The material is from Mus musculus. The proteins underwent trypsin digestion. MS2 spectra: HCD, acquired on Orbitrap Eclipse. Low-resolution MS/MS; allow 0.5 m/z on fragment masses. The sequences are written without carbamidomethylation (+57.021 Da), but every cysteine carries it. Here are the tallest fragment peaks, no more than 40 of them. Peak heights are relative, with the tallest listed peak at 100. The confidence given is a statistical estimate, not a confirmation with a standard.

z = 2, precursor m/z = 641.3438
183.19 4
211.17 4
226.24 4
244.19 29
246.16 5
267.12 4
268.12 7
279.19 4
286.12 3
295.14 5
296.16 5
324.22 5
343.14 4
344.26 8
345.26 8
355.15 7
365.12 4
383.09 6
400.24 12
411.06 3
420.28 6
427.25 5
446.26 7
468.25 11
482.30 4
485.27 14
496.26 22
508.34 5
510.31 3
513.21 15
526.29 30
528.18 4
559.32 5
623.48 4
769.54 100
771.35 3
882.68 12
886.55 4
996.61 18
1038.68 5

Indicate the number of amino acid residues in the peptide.
12 residues in total.

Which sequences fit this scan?
1) GPMNIPLISDPK: probable, 90%

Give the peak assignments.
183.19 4 ?
211.17 4 ?
226.24 4 y2-H2O
244.19 29 y2
246.16 5 ?
267.12 4 ?
268.12 7 b3-H2O
279.19 4 ?
286.12 3 b3
295.14 5 ?
296.16 5 ?
324.22 5 ?
343.14 4 ?
344.26 8 ?
345.26 8 ?
355.15 7 ?
365.12 4 ?
383.09 6 b4-NH3
400.24 12 b4
411.06 3 ?
420.28 6 ?
427.25 5 ?
446.26 7 y4
468.25 11 ?
482.30 4 ?
485.27 14 a5
496.26 22 b5-NH3
508.34 5 ?
510.31 3 ?
513.21 15 b5
526.29 30 ?
528.18 4 ?
559.32 5 y5
623.48 4 ?
769.54 100 y7
771.35 3 ?
882.68 12 y8
886.55 4 ?
996.61 18 y9
1038.68 5 b10

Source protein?
Peroxiredoxin-1 (Prdx1, P35700), residues 98 to 109.

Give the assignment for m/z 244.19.
Assignment for m/z 244.19: y2, i.e. the last 2 residues (PK), charge 1+.